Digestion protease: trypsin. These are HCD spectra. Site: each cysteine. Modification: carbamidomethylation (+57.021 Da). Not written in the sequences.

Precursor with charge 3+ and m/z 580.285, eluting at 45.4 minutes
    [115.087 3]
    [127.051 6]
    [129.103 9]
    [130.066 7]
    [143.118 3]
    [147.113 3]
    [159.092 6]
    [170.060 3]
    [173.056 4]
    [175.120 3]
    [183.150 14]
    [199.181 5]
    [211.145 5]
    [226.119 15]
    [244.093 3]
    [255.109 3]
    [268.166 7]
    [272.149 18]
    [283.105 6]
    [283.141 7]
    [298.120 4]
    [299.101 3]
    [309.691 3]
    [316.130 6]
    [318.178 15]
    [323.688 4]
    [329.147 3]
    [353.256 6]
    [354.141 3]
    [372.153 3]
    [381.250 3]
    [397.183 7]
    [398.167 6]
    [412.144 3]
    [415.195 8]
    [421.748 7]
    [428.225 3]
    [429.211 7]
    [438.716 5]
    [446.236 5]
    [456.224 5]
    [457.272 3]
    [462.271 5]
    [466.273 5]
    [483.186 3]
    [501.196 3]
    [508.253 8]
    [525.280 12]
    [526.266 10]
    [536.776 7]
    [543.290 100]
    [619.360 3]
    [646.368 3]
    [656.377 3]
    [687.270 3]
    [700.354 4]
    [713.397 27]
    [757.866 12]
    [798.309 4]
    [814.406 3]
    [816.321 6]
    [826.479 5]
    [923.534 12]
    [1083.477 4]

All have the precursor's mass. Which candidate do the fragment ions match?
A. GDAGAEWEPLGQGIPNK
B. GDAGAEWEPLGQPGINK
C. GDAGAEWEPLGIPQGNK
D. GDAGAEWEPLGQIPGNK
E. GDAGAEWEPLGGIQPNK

Selected: C, GDAGAEWEPLGIPQGNK.

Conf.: 99%
Matched peaks: 147.113 is y1 +K | 318.178 is y3 +GN | 446.236 is y4 +Q | 543.290 is y5 +P | 272.149 is y5^2+ | 656.377 is y6 +I | 713.397 is y7 +G | 826.479 is y8 +L | 923.534 is y9 +P | 462.271 is y9^2+ | 173.056 is b2 +GD | 244.093 is b3 +A | 372.153 is b5 +GA | 501.196 is b6 +E | 687.270 is b7 +W | 816.321 is b8 +E | 1083.477 is b11 +PLG | 129.103 is y1-H2O | 428.225 is y4-H2O | 429.211 is y4-NH3 | 526.266 is y5-NH3 | 283.105 is b4-H2O | 354.141 is b5-H2O | 483.186 is b6-H2O | 798.309 is b8-H2O | 183.150 is int(PL-CO) | 211.145 is int(PL) | 226.119 is int(PQ) | 268.166 is int(PLG) | 283.141 is int(PQG) | 298.120 is int(EW-H2O) | 316.130 is int(EW) | 329.147 is int(AGAE) | 381.250 is int(PLGI) | 397.183 is int(PQGN) | 159.092 is immonium W